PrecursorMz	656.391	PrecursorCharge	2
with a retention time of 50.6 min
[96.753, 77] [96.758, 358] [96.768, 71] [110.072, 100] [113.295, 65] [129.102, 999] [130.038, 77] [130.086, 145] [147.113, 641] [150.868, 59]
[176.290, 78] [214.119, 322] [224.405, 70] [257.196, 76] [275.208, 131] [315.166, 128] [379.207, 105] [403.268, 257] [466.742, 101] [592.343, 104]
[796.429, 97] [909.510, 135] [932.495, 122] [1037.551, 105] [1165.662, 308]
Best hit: VNTLIRPDGAKK, probability 0.90
Matched intensity: 66%
Bond coverage: 5 of 11
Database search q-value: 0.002
Neutral mass: 1310.767 Da
Residues whose order the peaks leave open: V1-N2, L4-D8, G9-A10
Ion assignments: 147.113 (y1+); 275.208 (y2+); 403.268 (y4+); 214.119 (b2+); 315.166 (b3+); 909.510 (b8+); 1165.662 (b11+); 129.102 (y1-H2O+); 130.086 (y1-NH3+); 257.196 (y2-H2O+)

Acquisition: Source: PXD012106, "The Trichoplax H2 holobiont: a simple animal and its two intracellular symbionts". This sample is of Trichoplax sp. H2 origin. Enzymatic digestion was performed using trypsin. Instrument: Q Exactive; fragmentation: HCD.